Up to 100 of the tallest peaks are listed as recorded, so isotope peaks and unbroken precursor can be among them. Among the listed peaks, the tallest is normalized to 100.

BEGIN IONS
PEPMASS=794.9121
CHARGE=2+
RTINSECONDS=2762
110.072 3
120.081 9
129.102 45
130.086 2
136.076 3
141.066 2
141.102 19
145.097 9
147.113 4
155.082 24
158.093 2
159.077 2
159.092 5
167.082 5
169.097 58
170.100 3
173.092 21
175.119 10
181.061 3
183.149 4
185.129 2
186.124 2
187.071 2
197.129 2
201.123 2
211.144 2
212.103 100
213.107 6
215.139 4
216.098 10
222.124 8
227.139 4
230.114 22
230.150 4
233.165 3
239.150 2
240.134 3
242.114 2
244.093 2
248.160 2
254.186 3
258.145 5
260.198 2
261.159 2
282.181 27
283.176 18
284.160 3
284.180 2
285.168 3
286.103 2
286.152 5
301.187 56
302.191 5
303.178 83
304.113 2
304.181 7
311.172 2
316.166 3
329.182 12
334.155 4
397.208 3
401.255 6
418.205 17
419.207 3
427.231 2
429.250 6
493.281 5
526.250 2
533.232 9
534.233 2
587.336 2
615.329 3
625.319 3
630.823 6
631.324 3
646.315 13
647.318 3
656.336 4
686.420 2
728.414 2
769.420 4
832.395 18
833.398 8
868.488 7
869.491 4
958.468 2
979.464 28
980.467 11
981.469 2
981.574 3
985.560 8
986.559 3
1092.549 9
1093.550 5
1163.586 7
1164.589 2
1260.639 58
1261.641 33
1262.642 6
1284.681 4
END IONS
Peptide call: ATGVPAIFWLDDQR
Confidence in the match: 0.99
Mods: none
Calculated mass: 1587.8045 Da
Error: +3.2 ppm
Intensity explained: 80%
Residues the ladder does not order: A1-T2
Fragment assignments:
* 175.119 = y1
* 303.178 = y2
* 418.205 = y3
* 533.232 = y4
* 646.315 = y5
* 832.395 = y6
* 979.464 = y7
* 1092.549 = y8
* 1163.586 = y9
* 1260.639 = y10
* 630.823 = y10^2
* 173.092 = b2
* 230.114 = b3
* 329.182 = b4
* 158.093 = y1-NH3
* 285.168 = y2-H2O
* 286.152 = y2-NH3
* 155.082 = b2-H2O
* 212.103 = b3-H2O
* 311.172 = b4-H2O
* 145.097 = a2
* 301.187 = a4
* 141.066 = int. TG-H2O
* 141.102 = int. PA-CO
* 159.077 = int. TG
* 169.097 = int. PA
* 185.129 = int. AI
* 197.129 = int. VP
* 216.098 = int. DQ-CO
* 233.165 = int. IF-CO
* 240.134 = int. TGV-H2O
* 244.093 = int. DQ
* 258.145 = int. TGV
* 261.159 = int. IF
* 282.181 = int. PAI
* 334.155 = int. FW
* 429.250 = int. PAIF
* 615.329 = int. PAIFW
* 728.414 = int. PAIFWL
* 120.081 = immonium F
* 159.092 = immonium W
* 170.100 = int. PA iso1
* 213.107 = b3-H2O iso1
* 302.191 = a4 iso1
* 304.181 = y2 iso1
* 419.207 = y3 iso1
* 534.233 = y4 iso1
* 631.324 = y10^2 iso1
* 647.318 = y5 iso1
* 833.398 = y6 iso1
* 980.467 = y7 iso1
* 981.469 = y7 iso2
* 1093.550 = y8 iso1
* 1164.589 = y9 iso1
* 1261.641 = y10 iso1
* 1262.642 = y10 iso2

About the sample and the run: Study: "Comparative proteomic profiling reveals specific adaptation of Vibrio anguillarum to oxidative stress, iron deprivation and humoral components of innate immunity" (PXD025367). Sample from Vibrio anguillarum. Cultures in LB with 2% salt (LBs20) at 25°C harvested at several OD600 values or grown in M9va with salmon serum; pellet and secretome separated, bead homogenization, TCA precipitation, trypsin digestion, nanoLC-MS/MS on Ultimate 3000 with Q Exactive. Enzyme: trypsin. The peptide ions were fragmented by HCD; the mass spectrometer was Q Exactive.